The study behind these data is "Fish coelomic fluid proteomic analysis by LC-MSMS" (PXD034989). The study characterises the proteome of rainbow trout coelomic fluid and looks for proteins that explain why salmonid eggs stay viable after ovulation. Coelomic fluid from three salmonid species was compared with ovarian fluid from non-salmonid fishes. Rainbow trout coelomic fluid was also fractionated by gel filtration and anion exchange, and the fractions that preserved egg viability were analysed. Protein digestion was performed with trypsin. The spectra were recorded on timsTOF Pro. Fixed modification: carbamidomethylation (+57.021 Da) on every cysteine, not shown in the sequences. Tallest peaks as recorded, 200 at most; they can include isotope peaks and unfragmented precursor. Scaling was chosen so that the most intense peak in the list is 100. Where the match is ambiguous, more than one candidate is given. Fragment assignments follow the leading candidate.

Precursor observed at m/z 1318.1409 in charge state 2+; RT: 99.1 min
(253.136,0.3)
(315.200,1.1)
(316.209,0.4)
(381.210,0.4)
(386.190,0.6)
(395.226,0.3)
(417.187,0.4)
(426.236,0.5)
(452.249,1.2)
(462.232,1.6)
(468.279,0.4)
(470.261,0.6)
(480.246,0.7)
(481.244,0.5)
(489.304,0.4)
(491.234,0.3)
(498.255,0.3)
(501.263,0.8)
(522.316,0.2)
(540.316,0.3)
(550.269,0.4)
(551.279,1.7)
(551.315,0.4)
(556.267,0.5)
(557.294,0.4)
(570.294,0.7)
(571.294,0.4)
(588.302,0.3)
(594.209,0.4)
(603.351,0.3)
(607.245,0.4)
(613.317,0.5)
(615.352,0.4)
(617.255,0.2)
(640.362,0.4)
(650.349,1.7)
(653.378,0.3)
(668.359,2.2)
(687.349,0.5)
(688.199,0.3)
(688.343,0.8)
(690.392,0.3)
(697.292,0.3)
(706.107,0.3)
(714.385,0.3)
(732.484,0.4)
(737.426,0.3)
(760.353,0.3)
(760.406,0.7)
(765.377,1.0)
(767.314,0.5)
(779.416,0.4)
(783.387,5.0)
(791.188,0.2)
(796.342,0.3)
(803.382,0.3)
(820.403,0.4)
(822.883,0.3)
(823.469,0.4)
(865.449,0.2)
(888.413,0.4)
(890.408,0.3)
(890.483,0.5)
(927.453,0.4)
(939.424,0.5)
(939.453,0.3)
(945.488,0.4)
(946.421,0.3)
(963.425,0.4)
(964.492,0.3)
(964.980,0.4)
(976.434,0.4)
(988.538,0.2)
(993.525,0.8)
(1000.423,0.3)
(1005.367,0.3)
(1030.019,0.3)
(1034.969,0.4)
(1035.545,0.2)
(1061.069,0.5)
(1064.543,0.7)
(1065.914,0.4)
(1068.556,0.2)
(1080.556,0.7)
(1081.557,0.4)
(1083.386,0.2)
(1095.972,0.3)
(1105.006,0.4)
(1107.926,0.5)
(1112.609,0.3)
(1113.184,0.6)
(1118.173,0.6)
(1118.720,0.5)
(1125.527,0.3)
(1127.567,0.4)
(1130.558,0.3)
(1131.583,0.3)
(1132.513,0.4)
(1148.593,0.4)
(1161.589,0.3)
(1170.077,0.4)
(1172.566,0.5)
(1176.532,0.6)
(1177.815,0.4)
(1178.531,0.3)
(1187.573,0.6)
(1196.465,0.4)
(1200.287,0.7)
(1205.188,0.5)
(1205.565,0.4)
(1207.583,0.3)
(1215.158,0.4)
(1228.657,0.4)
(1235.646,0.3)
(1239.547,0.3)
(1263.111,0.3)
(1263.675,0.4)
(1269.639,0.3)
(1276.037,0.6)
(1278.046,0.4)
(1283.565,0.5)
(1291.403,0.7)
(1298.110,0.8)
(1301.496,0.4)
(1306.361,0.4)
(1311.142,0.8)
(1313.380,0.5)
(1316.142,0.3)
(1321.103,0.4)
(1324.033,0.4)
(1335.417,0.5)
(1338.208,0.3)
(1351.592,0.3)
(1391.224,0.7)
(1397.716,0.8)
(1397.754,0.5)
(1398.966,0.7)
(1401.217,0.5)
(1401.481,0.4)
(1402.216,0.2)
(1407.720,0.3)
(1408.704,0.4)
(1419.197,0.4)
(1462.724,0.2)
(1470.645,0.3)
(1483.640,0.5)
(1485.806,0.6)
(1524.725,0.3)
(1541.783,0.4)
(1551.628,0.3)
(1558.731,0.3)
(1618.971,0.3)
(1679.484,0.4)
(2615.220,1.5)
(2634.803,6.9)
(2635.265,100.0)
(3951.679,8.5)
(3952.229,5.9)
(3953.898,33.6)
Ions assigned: 315.20: y3, 426.24: y4-H2O, 470.26: a5, 480.25: b5-H2O, 481.24: b5-H2O+i, 498.26: b5, 501.26: y5, 551.28: b6-H2O, 650.35: b7-H2O, 668.36: b7, 687.35: y6, 765.38: b8-H2O, 783.39: b8, 993.53: b10, 1080.56: b11, 1081.56: b11+i, 1397.72: b14, 2635.27: prec
Proposed peptide: EPASIAVDPLSGFLYWSDWGEPAK (prob. 60%)
Precursor neutral mass: 2634.267 Da